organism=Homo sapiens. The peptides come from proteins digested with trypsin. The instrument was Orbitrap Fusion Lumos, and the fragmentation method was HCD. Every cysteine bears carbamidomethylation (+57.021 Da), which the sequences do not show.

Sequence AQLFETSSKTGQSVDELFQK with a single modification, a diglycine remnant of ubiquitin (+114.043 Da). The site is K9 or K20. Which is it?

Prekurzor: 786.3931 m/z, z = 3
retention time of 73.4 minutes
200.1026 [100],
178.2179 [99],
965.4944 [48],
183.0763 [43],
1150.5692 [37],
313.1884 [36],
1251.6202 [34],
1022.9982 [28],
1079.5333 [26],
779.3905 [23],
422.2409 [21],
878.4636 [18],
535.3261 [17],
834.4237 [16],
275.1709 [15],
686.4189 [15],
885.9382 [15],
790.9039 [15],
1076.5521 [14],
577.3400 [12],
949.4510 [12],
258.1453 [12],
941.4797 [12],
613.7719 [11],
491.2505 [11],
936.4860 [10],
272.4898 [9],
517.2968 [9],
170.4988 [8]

The modified site is K9, giving AQLFETSSK[GG]TGQSVDELFQK. For y_6 at 779.3905, y_8 at 965.4944 and y_11 at 1251.6202, K9 gives a match and placement on K20 gives none.

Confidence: 0.99
Assigned peaks: 183.0763 -> b_2-NH3 | 200.1026 -> b_2 | 258.1453 -> y_2-NH3 | 275.1709 -> y_2 | 313.1884 -> b_3 | 422.2409 -> y_3 | 491.2505 -> internal-LFET | 535.3261 -> y_4 | 779.3905 -> y_6 | 790.9039 -> y_13^2 | 834.4237 -> y_14^2 | 878.4636 -> y_7 | 949.4510 -> y_16^2 | 965.4944 -> y_8 | 1022.9982 -> y_17^2 | 1079.5333 -> y_18^2 | 1150.5692 -> y_10 | 1251.6202 -> y_11